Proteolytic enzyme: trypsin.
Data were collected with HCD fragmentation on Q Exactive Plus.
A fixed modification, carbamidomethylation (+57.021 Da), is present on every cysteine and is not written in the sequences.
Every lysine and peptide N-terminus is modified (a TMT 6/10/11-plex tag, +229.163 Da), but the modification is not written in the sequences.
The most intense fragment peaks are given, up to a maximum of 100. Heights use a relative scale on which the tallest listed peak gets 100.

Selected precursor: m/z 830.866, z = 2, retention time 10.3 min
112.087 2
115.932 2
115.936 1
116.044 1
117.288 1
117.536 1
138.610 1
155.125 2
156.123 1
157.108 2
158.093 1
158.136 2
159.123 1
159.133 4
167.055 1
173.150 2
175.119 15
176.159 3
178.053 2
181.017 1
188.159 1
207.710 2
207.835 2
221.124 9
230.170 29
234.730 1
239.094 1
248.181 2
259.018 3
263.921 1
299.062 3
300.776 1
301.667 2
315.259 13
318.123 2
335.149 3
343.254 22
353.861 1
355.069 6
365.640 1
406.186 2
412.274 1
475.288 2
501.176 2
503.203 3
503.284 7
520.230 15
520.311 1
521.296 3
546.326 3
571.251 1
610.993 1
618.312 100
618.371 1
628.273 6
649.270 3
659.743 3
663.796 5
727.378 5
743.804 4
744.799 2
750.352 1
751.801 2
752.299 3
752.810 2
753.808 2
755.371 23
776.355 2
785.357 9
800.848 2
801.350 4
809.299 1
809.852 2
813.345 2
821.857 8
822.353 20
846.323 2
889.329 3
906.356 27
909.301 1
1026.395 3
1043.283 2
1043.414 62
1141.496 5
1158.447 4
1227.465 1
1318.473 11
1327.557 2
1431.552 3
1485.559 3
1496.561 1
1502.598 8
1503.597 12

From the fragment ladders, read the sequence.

With a charge of 2+, the precursor at m/z 830.866 amounts to 1659.717 Da as a neutral molecule.

y ladder, starting at 19.018 for water plus a proton, read from the C-terminus:
y1 175.119: +156.101 = R
y2 335.149: +160.030 = C(+57.02)
y3 406.186: +71.037 = A
y4 520.230: +114.044 = N
y5 649.270: +129.040 = E
y6 809.299: +160.029 = C(+57.02)
y7 906.356: +97.057 = P
y8 1043.414: +137.058 = H
y9 1158.447: +115.033 = D
y10 1318.473: +160.026 = C(+57.02)
Final y -> MH+: 342.25 = L/I with the terminal +229.16

Reading the b ions from the N-terminus, with a proton (1.007) as the start:
b1 343.254: +342.247 = L/I with the terminal +229.16
b2 503.284: +160.030 = C(+57.02)
b3 618.312: +115.028 = D
b4 755.371: +137.059 = H
b ion 1141.496: +386.125 = a stretch of undetermined residues

Matched peptide: ICDHPCENACR. Calculated mass: 1659.712 Da. Note that the steps do not separate L from I.

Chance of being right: 99%
Assignments:
112.087: imm R-17
157.108: y1-18
158.093: y1-17
175.119: y1
230.170: whole tag
315.259: a1
318.123: y2-17
335.149: y2
343.254: b1
406.186: y3
475.288: a2
501.176: internal PCEN
503.203: y4-17
503.284: b2
520.230: y4
571.251: b7^2+
618.312: b3
628.273: b8^2+
649.270: y5
659.743: y10^2+
663.796: b9^2+
727.378: a4
743.804: b10^2+
755.371: b4
809.299: y6
821.857: p-18^2+
822.353: p-17^2+
889.329: y7-17
906.356: y7
1026.395: y8-17
1043.414: y8
1141.496: b7
1158.447: y9
1318.473: y10